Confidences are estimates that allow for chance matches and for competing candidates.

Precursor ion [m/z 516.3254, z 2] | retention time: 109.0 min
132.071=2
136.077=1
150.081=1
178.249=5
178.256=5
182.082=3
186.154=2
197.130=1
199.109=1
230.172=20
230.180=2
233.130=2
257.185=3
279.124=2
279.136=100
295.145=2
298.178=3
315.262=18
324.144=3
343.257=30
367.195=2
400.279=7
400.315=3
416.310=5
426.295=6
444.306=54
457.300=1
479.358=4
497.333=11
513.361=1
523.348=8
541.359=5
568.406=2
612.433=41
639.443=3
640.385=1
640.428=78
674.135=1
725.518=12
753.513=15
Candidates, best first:
1. [TMT6plex]-ITPVIPY (0.98)
Mods: a TMT 6/10/11-plex tag on the N-terminus
Formula: C48[13C]4H83N8[15N]O12
Calculated monoisotopic mass: 1030.6266 Da
Mass error: +9.4 ppm
Share of listed intensity explained: 86%
Bond coverage: 6 of 6
Cleavage: one end was not made by the enzyme
Identified fragments:
y1: 182.08
y2: 279.14
b1: 343.26
b2: 444.31
b3: 541.36
b4: 640.43
b5: 753.51
b2-H2O: 426.30
b3-H2O: 523.35
a1: 315.26
a2: 416.31
a3: 513.36
a4: 612.43
a5: 725.52
int. PV: 197.13
int. TP: 199.11
int. TPV: 298.18
imm Y: 136.08
cleaved tag: 230.17

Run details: Sample species: Desulfitobacterium hafniense DCB-2. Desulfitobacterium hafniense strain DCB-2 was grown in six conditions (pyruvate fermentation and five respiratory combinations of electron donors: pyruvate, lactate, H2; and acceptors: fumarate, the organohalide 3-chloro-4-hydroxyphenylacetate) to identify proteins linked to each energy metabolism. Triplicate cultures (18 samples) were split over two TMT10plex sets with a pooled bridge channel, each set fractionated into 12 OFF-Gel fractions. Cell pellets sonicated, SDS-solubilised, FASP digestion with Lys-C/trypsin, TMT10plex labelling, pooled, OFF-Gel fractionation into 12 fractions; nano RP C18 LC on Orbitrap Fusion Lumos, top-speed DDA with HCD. Sample conditions: strain: DCB-2; material: cells; extract: OFF-Gel peptide fraction; fraction: 03. Digestion was done with trypsin. Fragment spectra were generated by HCD and measured on Orbitrap Fusion Lumos.